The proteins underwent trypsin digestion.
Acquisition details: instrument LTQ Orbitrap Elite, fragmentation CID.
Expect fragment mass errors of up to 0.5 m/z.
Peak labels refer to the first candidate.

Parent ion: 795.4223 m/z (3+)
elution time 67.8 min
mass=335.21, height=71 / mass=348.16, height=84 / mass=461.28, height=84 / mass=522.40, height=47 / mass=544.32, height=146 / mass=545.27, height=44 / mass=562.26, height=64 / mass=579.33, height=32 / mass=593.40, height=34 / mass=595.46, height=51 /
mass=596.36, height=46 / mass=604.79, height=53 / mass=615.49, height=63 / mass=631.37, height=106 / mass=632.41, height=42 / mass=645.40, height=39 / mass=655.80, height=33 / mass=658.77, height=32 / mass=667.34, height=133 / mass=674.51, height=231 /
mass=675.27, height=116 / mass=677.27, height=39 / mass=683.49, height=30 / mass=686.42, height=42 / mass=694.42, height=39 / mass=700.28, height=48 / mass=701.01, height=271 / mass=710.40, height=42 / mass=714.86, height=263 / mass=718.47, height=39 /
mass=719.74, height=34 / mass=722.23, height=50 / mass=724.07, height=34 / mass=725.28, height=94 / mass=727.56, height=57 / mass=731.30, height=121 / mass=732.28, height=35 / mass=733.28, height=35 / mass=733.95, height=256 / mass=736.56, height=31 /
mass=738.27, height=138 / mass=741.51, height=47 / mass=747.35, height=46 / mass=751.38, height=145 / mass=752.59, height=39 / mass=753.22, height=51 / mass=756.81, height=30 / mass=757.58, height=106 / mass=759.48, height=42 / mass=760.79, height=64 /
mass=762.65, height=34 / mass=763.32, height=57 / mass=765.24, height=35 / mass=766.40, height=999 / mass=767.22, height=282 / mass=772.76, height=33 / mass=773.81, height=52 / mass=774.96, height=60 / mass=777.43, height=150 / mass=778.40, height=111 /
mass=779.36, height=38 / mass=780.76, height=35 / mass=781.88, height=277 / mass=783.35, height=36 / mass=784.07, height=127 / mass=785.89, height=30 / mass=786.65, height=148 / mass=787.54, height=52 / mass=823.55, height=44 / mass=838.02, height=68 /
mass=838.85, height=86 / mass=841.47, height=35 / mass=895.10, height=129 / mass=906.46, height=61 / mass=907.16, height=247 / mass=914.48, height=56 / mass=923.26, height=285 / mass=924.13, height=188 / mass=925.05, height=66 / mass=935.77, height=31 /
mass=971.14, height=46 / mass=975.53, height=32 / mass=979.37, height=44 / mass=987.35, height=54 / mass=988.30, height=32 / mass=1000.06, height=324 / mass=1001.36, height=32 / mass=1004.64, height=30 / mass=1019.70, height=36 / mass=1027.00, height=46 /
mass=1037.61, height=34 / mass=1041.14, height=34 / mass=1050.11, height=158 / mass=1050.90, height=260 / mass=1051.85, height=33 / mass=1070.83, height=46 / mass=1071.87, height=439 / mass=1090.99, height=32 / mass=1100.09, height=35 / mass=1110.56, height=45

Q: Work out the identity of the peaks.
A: 766.40 y6; 731.30 y13(2+); 1050.11 y19(2+); 710.40 b7; 674.51 b13(2+) or y12(2+); 781.88 b15(2+) or y14(2+); 767.22 y6 13C

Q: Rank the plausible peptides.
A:
1) DAVTGEHLTLPGRDVGSLMLFR 99%

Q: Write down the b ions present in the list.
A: b7.

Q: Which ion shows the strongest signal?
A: What appears at m/z 766.40 is y6, namely the last 6 residues (SLMLFR), charge 1+.